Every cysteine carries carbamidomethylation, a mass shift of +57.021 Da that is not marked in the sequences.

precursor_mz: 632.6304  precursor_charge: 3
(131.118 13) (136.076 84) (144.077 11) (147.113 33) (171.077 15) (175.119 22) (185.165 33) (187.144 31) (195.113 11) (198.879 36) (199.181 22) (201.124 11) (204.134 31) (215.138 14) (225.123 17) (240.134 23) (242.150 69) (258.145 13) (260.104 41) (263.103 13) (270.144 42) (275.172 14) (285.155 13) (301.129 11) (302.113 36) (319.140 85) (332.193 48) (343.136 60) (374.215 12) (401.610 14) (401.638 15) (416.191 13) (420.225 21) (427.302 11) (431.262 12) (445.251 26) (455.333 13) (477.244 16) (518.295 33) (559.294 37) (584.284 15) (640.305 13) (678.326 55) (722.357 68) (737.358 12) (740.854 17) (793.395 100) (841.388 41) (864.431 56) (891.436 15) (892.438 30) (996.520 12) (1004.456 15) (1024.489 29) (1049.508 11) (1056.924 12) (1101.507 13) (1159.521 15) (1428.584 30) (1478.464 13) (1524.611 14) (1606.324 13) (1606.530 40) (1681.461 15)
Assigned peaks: b3 at 319.14 | imm. Y at 136.08 | y7 at 678.33 | y4 at 332.19 | y8 at 841.39 | b3-NH3 at 302.11 | y6 at 518.30 | y1 at 147.11 | y2 at 204.13 | b9 at 892.44 | int. PPPQ at 420.23 | y14(2+) at 740.85 | int. PPPQG at 477.24 | y9 at 1004.46 | y3 at 275.17 | y3-NH3 at 258.15 | int. PPQGPY at 640.31 | y10 at 1101.51 | int. VGAG at 285.16 | b4 at 416.19 | y5 at 431.26 | a2 at 144.08 | b3-H2O at 301.13
Call: NGFPPPQGPYYCSVGAGK
Chance of being right: 99%
Modified residues: only the fixed ones; Formula: C86H122N22O25S; Calculated monoisotopic mass: 1894.8672 Da; Precursor mass error: +1.1 ppm; Backbone bonds with an ion: 12 of 17; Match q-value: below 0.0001; Protein's organism: Schistosoma mansoni; Measured neutral mass: 1894.869 Da; Residues whose order the peaks leave open: N1-F3, P5-G8

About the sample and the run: Organism(s): Schistosoma mansoni. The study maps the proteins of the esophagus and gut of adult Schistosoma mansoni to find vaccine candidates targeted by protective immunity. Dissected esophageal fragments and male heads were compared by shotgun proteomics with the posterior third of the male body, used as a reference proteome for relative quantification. Proteins were cut into peptides with trypsin.